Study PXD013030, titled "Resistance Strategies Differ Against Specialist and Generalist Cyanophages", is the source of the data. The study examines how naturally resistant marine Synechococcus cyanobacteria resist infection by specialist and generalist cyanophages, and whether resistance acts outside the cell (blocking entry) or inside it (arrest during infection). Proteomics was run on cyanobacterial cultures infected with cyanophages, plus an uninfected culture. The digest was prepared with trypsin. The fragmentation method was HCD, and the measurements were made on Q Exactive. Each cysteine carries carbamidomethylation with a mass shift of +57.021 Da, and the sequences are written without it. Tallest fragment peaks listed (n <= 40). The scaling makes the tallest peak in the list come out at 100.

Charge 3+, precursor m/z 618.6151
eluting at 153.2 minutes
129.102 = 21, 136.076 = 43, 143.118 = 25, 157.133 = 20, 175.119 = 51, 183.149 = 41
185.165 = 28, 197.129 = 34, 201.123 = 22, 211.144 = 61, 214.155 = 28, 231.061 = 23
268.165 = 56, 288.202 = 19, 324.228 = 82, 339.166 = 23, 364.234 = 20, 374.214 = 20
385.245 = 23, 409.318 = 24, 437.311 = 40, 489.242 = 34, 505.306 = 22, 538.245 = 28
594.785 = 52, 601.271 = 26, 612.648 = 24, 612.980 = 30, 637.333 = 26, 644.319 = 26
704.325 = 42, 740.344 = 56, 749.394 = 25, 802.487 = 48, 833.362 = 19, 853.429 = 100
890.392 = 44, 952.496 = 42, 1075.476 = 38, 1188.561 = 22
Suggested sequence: YDGWVTELGESQDAQR
How sure: 90%
Elemental formula: C79H116N22O30 | Error: +0.4 ppm | Explained intensity: 18% | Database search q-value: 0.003 | Measured neutral mass: 1852.823 Da | Order taken from the database: Y1-L8, S11-Q12, A14-Q15
Fragment ions:
136.076,immonium Y
175.119,y1
374.214,y3
489.242,y4
704.325,y6
833.362,y7
890.392,y8